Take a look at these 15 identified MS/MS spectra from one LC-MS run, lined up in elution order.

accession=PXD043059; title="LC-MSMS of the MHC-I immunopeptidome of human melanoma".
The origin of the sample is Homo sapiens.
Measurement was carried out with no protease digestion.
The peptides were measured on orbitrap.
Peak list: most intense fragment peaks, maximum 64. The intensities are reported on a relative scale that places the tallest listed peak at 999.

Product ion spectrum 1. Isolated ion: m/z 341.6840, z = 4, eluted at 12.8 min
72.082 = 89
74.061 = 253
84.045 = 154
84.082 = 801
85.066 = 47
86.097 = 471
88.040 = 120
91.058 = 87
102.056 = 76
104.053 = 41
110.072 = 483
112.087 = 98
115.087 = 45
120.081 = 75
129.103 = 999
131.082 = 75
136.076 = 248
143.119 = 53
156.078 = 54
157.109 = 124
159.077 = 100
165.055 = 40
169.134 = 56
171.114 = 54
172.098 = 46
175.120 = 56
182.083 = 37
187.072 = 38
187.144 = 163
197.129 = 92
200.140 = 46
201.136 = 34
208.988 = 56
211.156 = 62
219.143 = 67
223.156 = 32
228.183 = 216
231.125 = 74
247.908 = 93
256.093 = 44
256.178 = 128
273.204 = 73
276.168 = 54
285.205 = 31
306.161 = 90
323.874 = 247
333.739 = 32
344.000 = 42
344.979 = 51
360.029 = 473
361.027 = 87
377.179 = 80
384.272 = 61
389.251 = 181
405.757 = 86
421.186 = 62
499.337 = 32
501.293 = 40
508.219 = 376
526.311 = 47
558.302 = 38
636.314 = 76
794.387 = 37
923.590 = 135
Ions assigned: 84.08 K-17 immonium; 508.22 y4; 228.18 a2; 256.18 b2; 88.04 D immonium; 112.09 R-17 immonium; 306.16 y2; 72.08 V immonium; 636.31 y5; 421.19 y3; 384.27 b3; 104.05 M immonium; 794.39 y7
Assignment: RVKDASAKSDRM (prob. 90%)
Monoisotopic mass: 1362.7038 Da
Error: +2.3 ppm
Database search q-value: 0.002

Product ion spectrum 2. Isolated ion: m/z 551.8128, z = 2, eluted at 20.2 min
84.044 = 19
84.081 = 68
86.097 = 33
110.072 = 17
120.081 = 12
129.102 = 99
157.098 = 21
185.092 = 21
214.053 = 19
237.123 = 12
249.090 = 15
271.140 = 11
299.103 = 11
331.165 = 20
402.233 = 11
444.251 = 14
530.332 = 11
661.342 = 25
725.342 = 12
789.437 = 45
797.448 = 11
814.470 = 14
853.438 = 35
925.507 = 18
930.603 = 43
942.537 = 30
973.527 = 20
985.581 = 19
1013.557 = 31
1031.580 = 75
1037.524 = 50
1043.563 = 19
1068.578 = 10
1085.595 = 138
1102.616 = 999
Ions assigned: 1102.62 p; 84.08 K-17 immonium; 86.10 L/I immonium; 1013.56 b8; 942.54 b7; 84.04 E-18 immonium; 925.51 b7-17; 444.25 b3; 814.47 b6; 530.33 y5; 271.14 y3-18; 402.23 y4; 797.45 b6-17
Assignment: RMREKLQAA (prob. 90%)
Monoisotopic mass: 1101.6077 Da
Error: +3.0 ppm
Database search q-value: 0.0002

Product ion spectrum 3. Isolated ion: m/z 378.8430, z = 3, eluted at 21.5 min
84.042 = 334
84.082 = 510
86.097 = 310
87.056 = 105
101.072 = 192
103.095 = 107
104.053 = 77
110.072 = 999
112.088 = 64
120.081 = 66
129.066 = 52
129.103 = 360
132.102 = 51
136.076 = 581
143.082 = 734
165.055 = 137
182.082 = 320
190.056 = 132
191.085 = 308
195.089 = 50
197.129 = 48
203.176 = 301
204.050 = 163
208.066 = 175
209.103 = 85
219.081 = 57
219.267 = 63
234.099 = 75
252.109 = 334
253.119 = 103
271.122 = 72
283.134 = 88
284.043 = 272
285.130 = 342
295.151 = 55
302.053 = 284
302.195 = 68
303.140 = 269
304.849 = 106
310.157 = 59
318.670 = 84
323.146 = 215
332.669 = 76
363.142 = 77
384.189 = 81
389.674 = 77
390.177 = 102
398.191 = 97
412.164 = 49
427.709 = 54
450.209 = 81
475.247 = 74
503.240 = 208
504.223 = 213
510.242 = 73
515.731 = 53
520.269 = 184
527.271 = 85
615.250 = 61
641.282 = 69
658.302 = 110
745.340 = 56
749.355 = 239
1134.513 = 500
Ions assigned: 110.07 H immonium; 136.08 Y immonium; 1134.51 p; 252.11 internal GGH; 182.08 y1; 191.09 a2; 323.15 internal GGHA; 504.22 y5; 503.24 b5; 101.07 Q immonium; 253.12 y2; 390.18 y3; 450.21 y9-17^2; 104.05 M immonium; 475.25 a5; 112.09 R-17 immonium; 615.25 y6-17; 219.08 b2; 745.34 b8; 515.73 y10-17^2
Assignment: SMRAGQGGHAY (prob. 99%)
Monoisotopic mass: 1133.5036 Da
Error: +3.1 ppm
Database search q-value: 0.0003

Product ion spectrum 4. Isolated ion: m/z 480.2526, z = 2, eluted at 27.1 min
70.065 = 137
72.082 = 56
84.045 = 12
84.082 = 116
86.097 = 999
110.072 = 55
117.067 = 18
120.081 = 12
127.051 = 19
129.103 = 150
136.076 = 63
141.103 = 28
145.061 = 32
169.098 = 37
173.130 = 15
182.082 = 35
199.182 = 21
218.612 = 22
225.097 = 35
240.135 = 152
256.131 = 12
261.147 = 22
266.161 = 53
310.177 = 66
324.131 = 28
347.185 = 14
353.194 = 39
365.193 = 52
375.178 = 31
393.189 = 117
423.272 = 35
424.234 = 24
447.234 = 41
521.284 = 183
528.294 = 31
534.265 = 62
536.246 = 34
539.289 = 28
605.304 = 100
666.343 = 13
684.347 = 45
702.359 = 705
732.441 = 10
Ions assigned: 86.10 L/I immonium; 702.36 y6; 521.28 internal PASHK; 240.14 b3-18; 70.07 P immonium; 393.19 internal PASH; 84.08 K-17 immonium; 605.30 y5; 310.18 y2; 136.08 Y immonium; 534.27 y4; 110.07 H immonium; 266.16 internal HK; 684.35 y6-18; 447.23 y3; 353.19 internal SHK; 169.10 internal PA; 225.10 internal SH; 182.08 y1; 145.06 b2; 141.10 internal PA-28; 424.23 internal ASHK; 127.05 b2-18; 117.07 a2; 256.13 internal PAS
Assignment: GSLPASHKY (prob. 99%)
Monoisotopic mass: 958.4872 Da
Error: +3.6 ppm
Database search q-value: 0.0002

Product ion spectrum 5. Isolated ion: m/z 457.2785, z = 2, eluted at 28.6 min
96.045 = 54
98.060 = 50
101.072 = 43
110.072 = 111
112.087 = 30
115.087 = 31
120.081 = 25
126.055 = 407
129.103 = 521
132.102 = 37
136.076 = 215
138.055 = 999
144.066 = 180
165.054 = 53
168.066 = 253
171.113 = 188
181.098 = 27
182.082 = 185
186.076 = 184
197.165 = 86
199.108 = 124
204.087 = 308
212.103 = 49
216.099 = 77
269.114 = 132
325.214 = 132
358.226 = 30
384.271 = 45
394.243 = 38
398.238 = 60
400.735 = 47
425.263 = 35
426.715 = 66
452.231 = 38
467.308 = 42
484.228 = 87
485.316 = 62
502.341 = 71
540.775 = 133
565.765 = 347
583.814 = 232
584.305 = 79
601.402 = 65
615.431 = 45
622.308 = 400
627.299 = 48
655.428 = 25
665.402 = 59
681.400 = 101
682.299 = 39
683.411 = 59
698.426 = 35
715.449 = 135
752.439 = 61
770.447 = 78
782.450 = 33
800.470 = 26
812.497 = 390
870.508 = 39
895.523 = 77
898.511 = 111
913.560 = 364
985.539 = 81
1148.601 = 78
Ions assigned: 812.50 y7; 171.11 a2; 715.45 y6; 199.11 b2; 601.40 y5; 398.24 y7-17^2; 132.10 y1; 782.45 b7; 358.23 y6^2; 181.10 b2-18
Assignment: TPNVKNKL (prob. 95%)
Monoisotopic mass: 912.5393 Da
Error: +3.5 ppm
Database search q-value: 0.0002

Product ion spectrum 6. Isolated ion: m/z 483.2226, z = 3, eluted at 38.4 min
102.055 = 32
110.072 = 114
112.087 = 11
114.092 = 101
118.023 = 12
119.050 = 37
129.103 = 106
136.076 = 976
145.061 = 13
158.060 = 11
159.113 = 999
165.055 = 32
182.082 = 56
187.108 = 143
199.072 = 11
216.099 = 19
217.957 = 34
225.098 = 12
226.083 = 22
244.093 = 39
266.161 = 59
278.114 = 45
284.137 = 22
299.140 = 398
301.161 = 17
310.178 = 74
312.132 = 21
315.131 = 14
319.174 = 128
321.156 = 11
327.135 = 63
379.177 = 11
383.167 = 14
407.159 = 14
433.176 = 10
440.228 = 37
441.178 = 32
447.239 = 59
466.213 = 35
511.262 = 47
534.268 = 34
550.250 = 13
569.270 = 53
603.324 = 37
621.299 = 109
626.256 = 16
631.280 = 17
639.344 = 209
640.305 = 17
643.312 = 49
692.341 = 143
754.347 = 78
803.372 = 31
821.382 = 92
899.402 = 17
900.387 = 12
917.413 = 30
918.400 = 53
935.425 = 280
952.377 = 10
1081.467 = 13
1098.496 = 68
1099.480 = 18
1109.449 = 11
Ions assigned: 159.11 a2; 136.08 Y immonium; 299.14 internal YY-28; 935.43 y8; 187.11 b2; 692.34 y6; 110.07 H immonium; 621.30 y5; 821.38 y7; 310.18 y2; 1098.50 y9; 327.14 internal YY; 266.16 internal HK; 447.24 y3; 182.08 y1; 918.40 y8-17; 278.11 internal YN; 244.09 internal NE; 440.23 internal SSHK; 534.27 y4; 102.06 E immonium; 441.18 internal YYN; 803.37 y7-18; 917.41 y8-18; 226.08 internal NE-18; 312.13 internal SSH; 216.10 internal NE-28; 631.28 y10^2; 383.17 internal ASSH; 315.13 internal NEA; 407.16 internal YNE; 1081.47 y9-17; 225.10 internal SH
Assignment: SVYYNEASSHKY (prob. 99%)
Monoisotopic mass: 1446.6416 Da
Error: +3.0 ppm
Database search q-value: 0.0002

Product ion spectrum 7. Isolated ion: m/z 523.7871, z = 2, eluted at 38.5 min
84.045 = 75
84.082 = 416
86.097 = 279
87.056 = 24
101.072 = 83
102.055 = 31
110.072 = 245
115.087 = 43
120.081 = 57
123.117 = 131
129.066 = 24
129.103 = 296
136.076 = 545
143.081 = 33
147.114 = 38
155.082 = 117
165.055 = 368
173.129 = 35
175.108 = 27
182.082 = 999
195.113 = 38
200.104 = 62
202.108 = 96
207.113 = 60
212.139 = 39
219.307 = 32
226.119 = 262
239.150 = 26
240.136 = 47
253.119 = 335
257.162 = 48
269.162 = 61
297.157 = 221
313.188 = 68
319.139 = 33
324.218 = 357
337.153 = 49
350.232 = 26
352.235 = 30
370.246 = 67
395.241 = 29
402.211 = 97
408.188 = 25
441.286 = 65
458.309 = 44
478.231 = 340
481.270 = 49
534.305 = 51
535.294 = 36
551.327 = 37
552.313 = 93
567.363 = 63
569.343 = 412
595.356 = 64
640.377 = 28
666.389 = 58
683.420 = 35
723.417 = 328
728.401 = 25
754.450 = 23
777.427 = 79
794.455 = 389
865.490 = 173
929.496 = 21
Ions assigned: 182.08 y1; 136.08 Y immonium; 84.08 K-17 immonium; 569.34 b5; 794.46 b8; 478.23 y5; 253.12 y2; 723.42 b7; 86.10 L/I immonium; 226.12 internal QP; 297.16 internal AQP; 865.49 b9; 155.08 internal PG; 552.31 b5-17; 101.07 Q immonium; 777.43 b8-17; 84.05 Q-17 immonium; 313.19 internal QIA; 370.25 b3; 441.29 b4; 200.10 internal AQ; 666.39 b6; 257.16 b2; 240.14 b2-17; 115.09 internal AA-28; 551.33 b5-18; 143.08 internal AA; 352.24 b3-18; 239.15 b2-18; 129.07 internal GA
Assignment: KQIAQPGAAY (prob. 99%)
Monoisotopic mass: 1045.5556 Da
Error: +3.8 ppm
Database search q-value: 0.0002

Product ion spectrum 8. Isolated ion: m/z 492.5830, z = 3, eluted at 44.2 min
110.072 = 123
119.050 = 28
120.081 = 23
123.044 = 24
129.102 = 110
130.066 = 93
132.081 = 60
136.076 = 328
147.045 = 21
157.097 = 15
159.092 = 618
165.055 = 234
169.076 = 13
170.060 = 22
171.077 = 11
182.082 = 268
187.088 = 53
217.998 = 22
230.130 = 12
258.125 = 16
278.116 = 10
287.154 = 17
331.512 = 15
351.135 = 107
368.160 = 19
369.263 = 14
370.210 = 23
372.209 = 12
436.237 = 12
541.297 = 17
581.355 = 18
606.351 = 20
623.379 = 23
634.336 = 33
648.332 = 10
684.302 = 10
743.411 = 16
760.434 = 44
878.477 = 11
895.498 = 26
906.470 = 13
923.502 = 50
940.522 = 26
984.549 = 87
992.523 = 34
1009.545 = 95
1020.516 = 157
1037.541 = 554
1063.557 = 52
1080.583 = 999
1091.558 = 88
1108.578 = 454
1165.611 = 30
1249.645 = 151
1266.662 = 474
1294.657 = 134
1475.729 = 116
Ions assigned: 1080.58 a9; 159.09 W immonium; 1037.54 b8; 1266.66 a10; 1108.58 b9; 136.08 Y immonium; 182.08 y1; 1020.52 b8-17; 1294.66 b10; 110.07 H immonium; 1475.73 p; 1009.55 a8; 1091.56 b9-17; 923.50 b7; 760.43 b6; 895.50 a7; 623.38 b5; 606.35 b5-17; 368.16 y2; 258.13 internal AW; 743.41 b6-17; 906.47 b7-17; 230.13 internal AW-28; 372.21 b6-17^2; 278.12 internal YN
Assignment: RVNPRHYNAWY (prob. 99%)
Monoisotopic mass: 1474.7218 Da
Error: +3.6 ppm
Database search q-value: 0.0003

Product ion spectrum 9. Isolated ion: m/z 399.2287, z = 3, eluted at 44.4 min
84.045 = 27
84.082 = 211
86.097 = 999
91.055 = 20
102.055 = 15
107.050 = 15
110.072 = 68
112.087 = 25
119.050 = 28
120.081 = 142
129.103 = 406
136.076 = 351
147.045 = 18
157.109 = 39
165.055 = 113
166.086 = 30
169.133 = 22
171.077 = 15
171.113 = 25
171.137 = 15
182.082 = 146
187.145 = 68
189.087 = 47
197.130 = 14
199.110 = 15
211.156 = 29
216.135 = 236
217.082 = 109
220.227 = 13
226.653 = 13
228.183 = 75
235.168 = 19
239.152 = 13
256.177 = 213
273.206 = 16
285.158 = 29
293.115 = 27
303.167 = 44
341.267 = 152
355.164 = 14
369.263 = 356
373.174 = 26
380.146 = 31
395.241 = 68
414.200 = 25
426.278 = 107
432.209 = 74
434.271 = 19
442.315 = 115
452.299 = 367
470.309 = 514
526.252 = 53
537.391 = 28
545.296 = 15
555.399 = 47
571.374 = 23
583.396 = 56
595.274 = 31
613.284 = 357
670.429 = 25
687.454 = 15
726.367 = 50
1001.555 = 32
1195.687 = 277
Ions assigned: 86.10 L/I immonium; 470.31 b4; 452.30 b4-18; 613.28 y5; 369.26 b3; 136.08 Y immonium; 216.14 internal SK; 256.18 b2; 84.08 K-17 immonium; 341.27 a3; 182.08 y1; 442.32 a4; 217.08 internal SE; 228.18 a2; 432.21 internal SKSE; 583.40 b5; 526.25 y4; 726.37 y6; 189.09 internal SE-28; 555.40 a5; 303.17 internal SKS; 380.15 y3-18; 595.27 y5-18; 285.16 internal SKS-18; 293.12 y2-18; 84.05 E-18 immonium; 670.43 b6; 112.09 R-17 immonium; 434.27 b8-18^2; 102.06 E immonium; 226.65 b4-18^2; 239.15 b2-17
Assignment: RVITISKSEY (prob. 99%)
Monoisotopic mass: 1194.6608 Da
Error: +2.9 ppm
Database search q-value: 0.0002

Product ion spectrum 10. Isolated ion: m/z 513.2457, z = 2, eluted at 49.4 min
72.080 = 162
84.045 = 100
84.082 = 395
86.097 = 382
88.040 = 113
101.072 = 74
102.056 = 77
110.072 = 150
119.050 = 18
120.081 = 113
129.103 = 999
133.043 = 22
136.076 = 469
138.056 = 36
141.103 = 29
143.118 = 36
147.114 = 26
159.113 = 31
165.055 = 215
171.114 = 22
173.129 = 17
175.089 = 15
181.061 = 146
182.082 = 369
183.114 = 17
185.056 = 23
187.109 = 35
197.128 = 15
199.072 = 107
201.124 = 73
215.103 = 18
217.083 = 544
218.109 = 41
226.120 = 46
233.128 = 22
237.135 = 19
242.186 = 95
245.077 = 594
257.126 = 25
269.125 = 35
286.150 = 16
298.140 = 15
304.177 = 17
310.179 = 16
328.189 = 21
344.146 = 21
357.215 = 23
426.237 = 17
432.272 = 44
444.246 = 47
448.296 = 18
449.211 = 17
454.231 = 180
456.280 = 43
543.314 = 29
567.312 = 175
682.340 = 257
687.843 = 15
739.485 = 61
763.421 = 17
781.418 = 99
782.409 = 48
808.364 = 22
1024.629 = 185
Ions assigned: 245.08 b2; 217.08 a2; 136.08 Y immonium; 84.08 K-17 immonium; 86.10 L/I immonium; 182.08 y1; 682.34 y6; 454.23 y4; 567.31 y5; 72.08 V immonium; 88.04 a1; 84.05 E-18 immonium; 781.42 y7; 242.19 internal LK; 102.06 E immonium; 444.25 internal DLKS; 456.28 internal VDLK; 187.11 internal VD-28; 357.22 internal DLK; 344.15 b3; 328.19 internal VDL; 215.10 internal VD
Assignment: DEVDLKSGY (prob. 99%)
Monoisotopic mass: 1024.4713 Da
Error: +5.4 ppm
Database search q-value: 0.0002

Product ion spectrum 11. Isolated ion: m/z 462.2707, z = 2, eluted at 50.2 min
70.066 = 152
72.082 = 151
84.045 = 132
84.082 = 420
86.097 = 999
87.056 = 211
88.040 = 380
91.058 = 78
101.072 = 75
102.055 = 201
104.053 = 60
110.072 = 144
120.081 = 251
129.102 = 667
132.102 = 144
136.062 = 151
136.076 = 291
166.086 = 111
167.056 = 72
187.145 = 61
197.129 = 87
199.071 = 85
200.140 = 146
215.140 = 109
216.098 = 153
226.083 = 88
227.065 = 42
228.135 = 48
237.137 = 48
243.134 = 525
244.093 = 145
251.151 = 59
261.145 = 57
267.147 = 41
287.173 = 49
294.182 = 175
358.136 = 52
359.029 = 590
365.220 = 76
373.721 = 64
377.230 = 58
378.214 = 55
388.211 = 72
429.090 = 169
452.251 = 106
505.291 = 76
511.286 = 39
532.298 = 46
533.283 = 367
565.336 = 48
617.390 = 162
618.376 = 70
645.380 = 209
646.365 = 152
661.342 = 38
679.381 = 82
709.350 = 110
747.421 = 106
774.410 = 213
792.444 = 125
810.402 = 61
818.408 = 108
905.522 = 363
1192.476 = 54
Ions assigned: 86.10 L/I immonium; 243.13 y2-18; 84.08 K-17 immonium; 533.28 b5-17; 774.41 b7-18; 645.38 b6-18; 102.06 E immonium; 646.37 b6-17; 72.08 V immonium; 110.07 H immonium; 132.10 y1; 84.05 E-18 immonium; 792.44 b7; 101.07 a1; 388.21 b7-17^2; 261.15 y2; 532.30 b5-18; 267.15 b5-17^2; 511.29 y4
Assignment: QGKVHLEL (prob. 90%)
Monoisotopic mass: 922.5236 Da
Error: +3.5 ppm
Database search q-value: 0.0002
Likely co-fragmented peptide: NENLSAKF (2+, m/z 461.74): 166.09 y1; 244.09 b2; 294.18 y2; 358.14 b3; 365.22 y3; 452.25 y4; 565.34 y5; 679.38 y6

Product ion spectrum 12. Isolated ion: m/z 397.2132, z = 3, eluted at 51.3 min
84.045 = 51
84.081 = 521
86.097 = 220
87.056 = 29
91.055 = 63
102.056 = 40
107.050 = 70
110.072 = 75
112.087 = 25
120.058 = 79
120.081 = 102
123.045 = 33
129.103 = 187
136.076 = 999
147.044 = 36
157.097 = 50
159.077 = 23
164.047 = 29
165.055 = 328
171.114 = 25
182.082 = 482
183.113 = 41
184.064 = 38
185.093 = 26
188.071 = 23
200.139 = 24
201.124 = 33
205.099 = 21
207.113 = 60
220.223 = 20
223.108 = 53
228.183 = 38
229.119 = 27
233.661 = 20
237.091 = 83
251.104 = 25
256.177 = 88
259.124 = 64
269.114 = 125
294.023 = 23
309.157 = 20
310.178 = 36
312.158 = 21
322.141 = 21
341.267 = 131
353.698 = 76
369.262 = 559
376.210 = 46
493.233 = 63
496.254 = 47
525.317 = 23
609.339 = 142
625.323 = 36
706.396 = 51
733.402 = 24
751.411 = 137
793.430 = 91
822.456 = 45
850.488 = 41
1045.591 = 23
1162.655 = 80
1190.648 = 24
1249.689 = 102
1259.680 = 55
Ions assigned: 136.08 Y immonium; 84.08 K-17 immonium; 182.08 y1; 86.10 L/I immonium; 751.41 b7; 269.11 y2; 110.07 H immonium; 84.05 E-18 immonium; 376.21 b7^2; 850.49 b8; 102.06 E immonium; 251.10 y2-18; 733.40 b7-18; 322.14 y3-18
Assignment: KSHGLVEVASY (prob. 90%)
Monoisotopic mass: 1188.6139 Da
Error: +3.3 ppm
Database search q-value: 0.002

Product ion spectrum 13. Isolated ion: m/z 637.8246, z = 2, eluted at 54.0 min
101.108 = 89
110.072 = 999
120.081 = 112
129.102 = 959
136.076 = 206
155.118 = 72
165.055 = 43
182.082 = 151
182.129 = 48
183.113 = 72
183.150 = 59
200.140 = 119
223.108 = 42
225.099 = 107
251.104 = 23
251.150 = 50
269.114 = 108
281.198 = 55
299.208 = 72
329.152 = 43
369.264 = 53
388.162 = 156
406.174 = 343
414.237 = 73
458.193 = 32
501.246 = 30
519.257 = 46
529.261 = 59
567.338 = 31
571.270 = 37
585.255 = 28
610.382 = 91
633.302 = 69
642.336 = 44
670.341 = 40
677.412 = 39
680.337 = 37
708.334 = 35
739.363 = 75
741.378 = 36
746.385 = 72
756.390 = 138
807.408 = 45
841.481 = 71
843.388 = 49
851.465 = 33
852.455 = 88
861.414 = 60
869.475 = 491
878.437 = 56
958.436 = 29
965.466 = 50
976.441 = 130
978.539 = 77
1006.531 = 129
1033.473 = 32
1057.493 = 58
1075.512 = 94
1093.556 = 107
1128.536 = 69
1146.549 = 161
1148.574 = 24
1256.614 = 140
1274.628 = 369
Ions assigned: 110.07 H immonium; 869.48 b8; 406.17 y3; 136.08 Y immonium; 1146.55 y10; 388.16 y3-18; 182.08 y1; 756.39 b7; 976.44 y8; 1006.53 b9; 200.14 b2; 269.11 y2; 225.10 internal HS; 1093.56 b10; 1075.51 y9; 101.11 a1; 852.46 b8-17; 978.54 a9; 739.36 b7-17; 414.24 b4; 746.39 y6; 183.11 b2-17; 299.21 b3; 841.48 a8; 633.30 y5; 1128.54 y10-18; 861.41 y7; 529.26 b5; 1057.49 y9-18; 281.20 b3-18; 251.15 internal LH; 182.13 b2-18; 519.26 y4; 851.47 b8-18; 458.19 internal DDLN; 501.25 y4-18; 958.44 y8-18; 251.10 y2-18
Assignment: KAVDDLNLHSY (prob. 99%)
Monoisotopic mass: 1273.6303 Da
Error: +3.4 ppm
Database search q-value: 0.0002

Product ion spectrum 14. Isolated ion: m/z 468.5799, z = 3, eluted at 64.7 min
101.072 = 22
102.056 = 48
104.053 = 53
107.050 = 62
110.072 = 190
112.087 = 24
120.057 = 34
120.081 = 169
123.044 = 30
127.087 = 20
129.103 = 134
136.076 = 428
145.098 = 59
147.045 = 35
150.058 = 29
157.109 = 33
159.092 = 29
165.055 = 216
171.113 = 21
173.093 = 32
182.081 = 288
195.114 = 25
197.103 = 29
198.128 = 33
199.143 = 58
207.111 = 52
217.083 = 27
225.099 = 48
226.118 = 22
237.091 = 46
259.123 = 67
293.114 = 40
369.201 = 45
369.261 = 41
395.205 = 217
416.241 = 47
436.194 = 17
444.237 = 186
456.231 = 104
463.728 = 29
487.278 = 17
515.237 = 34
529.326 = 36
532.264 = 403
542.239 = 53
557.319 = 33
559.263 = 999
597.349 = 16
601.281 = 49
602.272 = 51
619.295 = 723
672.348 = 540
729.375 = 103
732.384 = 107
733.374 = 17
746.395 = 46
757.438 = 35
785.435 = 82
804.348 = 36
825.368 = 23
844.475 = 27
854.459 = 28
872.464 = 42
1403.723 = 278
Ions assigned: 559.26 b4; 619.30 y5; 672.35 b5; 136.08 Y immonium; 532.26 y4; 182.08 y1; 1403.72 p; 395.21 y3; 110.07 H immonium; 444.24 b3; 732.38 y6; 785.44 b6; 542.24 b4-17; 602.27 y5-17; 601.28 y5-18; 225.10 internal SH; 416.24 a3; 872.46 b7; 757.44 a6; 515.24 y4-17; 197.10 internal SH-28; 159.09 W immonium; 854.46 b7-18; 844.48 a7; 217.08 internal TD; 112.09 R-17 immonium
Assignment: RWTDILSHGRY (prob. 99%)
Monoisotopic mass: 1402.7106 Da
Error: +5.2 ppm
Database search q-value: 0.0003

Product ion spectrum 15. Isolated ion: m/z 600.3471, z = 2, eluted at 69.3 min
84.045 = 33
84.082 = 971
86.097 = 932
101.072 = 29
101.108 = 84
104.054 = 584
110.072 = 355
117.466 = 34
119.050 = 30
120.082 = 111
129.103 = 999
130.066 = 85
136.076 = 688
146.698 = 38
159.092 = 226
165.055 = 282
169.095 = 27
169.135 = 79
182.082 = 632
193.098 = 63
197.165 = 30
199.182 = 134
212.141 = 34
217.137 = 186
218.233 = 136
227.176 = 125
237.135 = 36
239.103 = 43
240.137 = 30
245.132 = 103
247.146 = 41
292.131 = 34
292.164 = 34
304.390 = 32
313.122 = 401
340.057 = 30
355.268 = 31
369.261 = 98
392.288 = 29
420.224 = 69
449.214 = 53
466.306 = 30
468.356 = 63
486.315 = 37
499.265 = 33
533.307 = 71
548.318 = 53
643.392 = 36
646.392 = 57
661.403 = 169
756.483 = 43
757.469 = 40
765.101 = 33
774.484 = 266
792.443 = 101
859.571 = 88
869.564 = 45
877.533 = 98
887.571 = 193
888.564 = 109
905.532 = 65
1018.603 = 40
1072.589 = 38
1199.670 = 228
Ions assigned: 84.08 K-17 immonium; 86.10 L/I immonium; 136.08 Y immonium; 182.08 y1; 104.05 M immonium; 313.12 y2; 774.48 b6; 887.57 b7; 217.14 internal LM-28; 661.40 b5; 199.18 internal LI-28; 227.18 internal LI; 245.13 internal LM; 859.57 a7; 101.11 a1; 533.31 internal YQKL; 420.22 b3; 468.36 internal KLIL; 548.32 b4; 869.56 b7-18; 756.48 b6-18; 1018.60 b8; 757.47 b6-17; 643.39 b5-18; 292.13 internal YQ; 292.16 b2; 84.05 Q-17 immonium; 355.27 internal KLI; 101.07 Q immonium
Assignment: KYQKLILMY (prob. 99%)
Monoisotopic mass: 1198.6784 Da
Error: +1.0 ppm
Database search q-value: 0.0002